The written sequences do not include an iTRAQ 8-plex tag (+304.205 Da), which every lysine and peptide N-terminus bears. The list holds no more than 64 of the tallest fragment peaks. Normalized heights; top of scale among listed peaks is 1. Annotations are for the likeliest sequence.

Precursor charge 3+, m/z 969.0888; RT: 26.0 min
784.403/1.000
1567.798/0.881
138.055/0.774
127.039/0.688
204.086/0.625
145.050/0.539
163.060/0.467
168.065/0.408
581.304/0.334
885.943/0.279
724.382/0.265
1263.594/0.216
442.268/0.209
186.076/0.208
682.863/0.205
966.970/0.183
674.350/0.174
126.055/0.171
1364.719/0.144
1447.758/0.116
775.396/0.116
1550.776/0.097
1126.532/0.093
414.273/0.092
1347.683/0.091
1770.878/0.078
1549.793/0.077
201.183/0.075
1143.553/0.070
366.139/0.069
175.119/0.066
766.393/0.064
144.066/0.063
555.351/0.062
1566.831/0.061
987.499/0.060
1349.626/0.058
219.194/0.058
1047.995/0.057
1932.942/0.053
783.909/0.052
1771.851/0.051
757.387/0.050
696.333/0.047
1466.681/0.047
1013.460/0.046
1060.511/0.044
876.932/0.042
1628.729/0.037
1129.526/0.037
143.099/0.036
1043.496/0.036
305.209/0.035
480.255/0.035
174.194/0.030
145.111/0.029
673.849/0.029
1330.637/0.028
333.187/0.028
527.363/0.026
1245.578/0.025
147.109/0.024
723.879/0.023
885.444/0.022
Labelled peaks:
175.119  y1 +R
333.187  y3 +SA
480.255  y4 +F
581.304  y5 +T
696.333  y6 +D
442.268  b1 +H
555.351  b2 +L
414.273  a1
527.363  a2
138.055  HexNAc fragment oxonium
144.066  HexNAc fragment oxonium
168.065  HexNAc-2H2O oxonium
186.076  HexNAc-H2O oxonium
204.086  HexNAc oxonium
366.139  HexHexNAc oxonium
682.863  Y0++
784.403  Y1++
885.943  Y2++
966.970  Y3++
1047.995  Y4++
1364.719  Y0
1567.798  Y1
1770.878  Y2
1932.942  Y3
305.209  tag ion
ID: HLN[Glycan:HexNAc2Hex7]DTFSAR
Est. probability: 90%
Could also be: none
Molecular formula: C110[13C]7H189N20[15N]O63
Theoretical neutral mass: 2904.2436 Da
Error: +0.3 ppm
Bonds covered: 7 of 8
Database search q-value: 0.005
Residues the ladder does not order: S7-A8

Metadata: organism=Bos taurus. The sample: material: serum; extract: abundant protein depletion (ProteoMiner), tryptic peptides. The protease here was trypsin. MS/MS on LTQ Orbitrap, fragmentation by HCD.